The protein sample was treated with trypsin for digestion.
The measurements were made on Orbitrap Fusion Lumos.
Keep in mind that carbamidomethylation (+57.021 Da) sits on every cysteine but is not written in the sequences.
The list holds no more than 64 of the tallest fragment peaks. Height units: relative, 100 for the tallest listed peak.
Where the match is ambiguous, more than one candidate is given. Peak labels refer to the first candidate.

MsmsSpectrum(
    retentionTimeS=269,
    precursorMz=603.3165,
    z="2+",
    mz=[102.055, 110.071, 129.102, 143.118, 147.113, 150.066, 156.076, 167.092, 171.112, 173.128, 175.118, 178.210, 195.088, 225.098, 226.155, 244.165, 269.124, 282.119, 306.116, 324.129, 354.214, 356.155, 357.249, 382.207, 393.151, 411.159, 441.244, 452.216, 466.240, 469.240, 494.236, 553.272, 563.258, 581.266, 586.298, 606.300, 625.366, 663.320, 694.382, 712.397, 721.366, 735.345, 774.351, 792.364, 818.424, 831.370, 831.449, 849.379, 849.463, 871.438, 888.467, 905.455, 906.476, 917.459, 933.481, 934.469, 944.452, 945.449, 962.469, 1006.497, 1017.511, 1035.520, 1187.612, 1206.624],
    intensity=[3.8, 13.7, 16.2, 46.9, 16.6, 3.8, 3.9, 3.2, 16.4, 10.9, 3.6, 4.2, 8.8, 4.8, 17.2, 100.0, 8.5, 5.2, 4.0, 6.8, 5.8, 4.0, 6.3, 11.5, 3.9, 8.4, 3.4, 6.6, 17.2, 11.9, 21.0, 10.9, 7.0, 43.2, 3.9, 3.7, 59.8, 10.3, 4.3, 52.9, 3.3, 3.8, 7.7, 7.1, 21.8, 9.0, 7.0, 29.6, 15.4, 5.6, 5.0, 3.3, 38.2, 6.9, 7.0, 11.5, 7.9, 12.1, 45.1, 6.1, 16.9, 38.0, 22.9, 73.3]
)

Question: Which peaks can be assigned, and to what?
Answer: 147.113 -> y1 +K; 244.165 -> y2 +P; 357.249 -> y3 +L; 625.366 -> y6 +PGN; 712.397 -> y7 +S; 849.463 -> y8 +H; 906.476 -> y9 +G; 1035.520 -> y10 +E; 171.112 -> b2 +GI; 494.236 -> b5 +EGH; 581.266 -> b6 +S; 735.345 -> b8 +PG; 849.379 -> b9 +N; 962.469 -> b10 +L; 129.102 -> y1-H2O; 226.155 -> y2-H2O; 694.382 -> y7-H2O; 831.449 -> y8-H2O; 888.467 -> y9-H2O; 1017.511 -> y10-H2O; 563.258 -> b6-H2O; 831.370 -> b9-H2O; 944.452 -> b10-H2O; 945.449 -> b10-NH3; 143.118 -> a2; 466.240 -> a5; 553.272 -> a6; 934.469 -> a10; 167.092 -> internal GH-CO; 195.088 -> internal GH; 225.098 -> internal HS; 269.124 -> internal PGN; 282.119 -> internal GHS; 306.116 -> internal EGH-H2O; 324.129 -> internal EGH; 356.155 -> internal SPGN; 382.207 -> internal PGNL; 411.159 -> internal EGHS; 102.055 -> immonium E; 110.071 -> immonium H

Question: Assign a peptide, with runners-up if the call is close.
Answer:
* GIEGHSPGNLPK	99%

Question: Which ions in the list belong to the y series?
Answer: y1, y2, y3, y6, y7, y8, y9 and y10.

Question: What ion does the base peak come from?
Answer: The signal at m/z 244.165 is annotated y2: the last 2 residues (PK), charge 1+.

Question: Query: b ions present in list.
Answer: b2, b5, b6, b8, b9 and b10.

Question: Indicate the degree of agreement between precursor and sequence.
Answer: m/z (calc) = 603.3173; error = -1.3 ppm.